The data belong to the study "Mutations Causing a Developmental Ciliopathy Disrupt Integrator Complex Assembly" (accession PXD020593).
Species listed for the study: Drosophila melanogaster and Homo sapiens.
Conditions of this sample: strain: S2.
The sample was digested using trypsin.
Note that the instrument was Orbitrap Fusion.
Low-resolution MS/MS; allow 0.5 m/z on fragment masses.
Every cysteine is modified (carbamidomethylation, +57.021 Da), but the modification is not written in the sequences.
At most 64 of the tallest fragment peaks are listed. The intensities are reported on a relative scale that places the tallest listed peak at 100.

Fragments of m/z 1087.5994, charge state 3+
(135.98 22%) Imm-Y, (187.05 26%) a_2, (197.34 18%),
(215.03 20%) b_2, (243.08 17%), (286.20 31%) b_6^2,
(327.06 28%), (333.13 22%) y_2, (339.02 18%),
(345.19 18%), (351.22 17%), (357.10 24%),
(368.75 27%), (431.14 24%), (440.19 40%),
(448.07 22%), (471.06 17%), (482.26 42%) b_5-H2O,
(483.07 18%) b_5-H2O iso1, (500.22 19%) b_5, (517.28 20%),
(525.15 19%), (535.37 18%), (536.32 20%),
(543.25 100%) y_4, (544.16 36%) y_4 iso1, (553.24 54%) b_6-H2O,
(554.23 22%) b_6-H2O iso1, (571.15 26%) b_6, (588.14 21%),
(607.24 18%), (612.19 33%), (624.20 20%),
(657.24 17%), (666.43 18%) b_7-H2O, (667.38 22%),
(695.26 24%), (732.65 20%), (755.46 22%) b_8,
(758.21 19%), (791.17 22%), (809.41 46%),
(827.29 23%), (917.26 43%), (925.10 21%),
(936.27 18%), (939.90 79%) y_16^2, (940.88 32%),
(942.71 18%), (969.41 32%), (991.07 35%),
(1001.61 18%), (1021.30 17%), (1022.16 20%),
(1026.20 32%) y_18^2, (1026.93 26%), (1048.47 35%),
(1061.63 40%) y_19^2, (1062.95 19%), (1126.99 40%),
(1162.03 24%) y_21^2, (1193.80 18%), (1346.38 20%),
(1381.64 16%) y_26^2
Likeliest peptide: TITALAIAALAEAATPYGIESFDSVLKPLWK [probable, 90%]
Formula: C153H242N34O44
Theoretical neutral mass: 3259.7744 Da
Precursor error: +0.6 ppm
Bond coverage: 10 of 30
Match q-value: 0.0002
Neutral mass: 3259.776 Da
Stretches of unproven order: T1-I2, T3-L5, I7-A8, A9-L10, A11-E12, A14-T15, P16-K27, P28-L29, W30-K31